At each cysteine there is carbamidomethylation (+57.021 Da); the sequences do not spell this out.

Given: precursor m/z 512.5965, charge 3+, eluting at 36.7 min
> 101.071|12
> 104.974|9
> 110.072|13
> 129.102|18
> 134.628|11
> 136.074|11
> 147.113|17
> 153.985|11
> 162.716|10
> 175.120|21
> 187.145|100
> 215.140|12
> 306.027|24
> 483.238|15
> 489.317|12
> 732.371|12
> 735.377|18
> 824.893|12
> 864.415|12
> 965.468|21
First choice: TLQEVTEMDSVKR 99%
Modifications: none; Calculated monoisotopic mass: 1534.7661 Da; Precursor mass error: +1.0 ppm; Matched intensity: 60%; Protein: Epiplakin (EPPK1, P58107); Order not shown by the fragments: T1-L2, Q3-V5, M8-D9, S10-K12
Annotation: y1 (175.120), y4 (489.317), y6 (735.377), y7 (864.415), y8 (965.468), y8^2 (483.238), b2 (215.140), a2 (187.145), immonium Q (101.071)

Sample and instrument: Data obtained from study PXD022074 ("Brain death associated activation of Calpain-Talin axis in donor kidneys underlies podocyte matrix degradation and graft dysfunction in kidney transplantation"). This one is from Homo sapiens. The protease used was trypsin. The spectra were recorded on Q Exactive HF.